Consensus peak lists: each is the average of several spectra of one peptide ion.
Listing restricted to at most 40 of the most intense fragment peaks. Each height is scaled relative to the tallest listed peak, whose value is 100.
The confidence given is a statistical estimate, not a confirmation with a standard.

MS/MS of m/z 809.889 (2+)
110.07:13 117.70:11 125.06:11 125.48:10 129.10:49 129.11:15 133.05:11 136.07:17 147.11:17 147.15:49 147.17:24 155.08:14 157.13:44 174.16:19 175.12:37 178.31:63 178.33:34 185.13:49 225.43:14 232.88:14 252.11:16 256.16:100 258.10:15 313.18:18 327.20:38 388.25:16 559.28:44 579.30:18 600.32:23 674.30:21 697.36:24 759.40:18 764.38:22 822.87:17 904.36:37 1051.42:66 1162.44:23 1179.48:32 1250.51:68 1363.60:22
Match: AIAIAQFN[Deamidated]DDSPEAR
Certainty: secure, 99%
Theoretical neutral mass: 1617.7635 Da
Matched intensity: 48%
Species: Escherichia coli
Residues the ladder does not order: A1-I2, N8-D9, S11-A14
Peaks accounted for: Imm-R 129.11, a2 157.13, y1 175.12, b2 185.13, b3 256.16, int(IAQ) 313.18, y5 559.28, y6 674.30, y8 904.36, y9 1051.42, y10 1179.48, y11 1250.51, y12 1363.60

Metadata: The sample material stems from Escherichia coli. MS2 fragmentation method: HCD.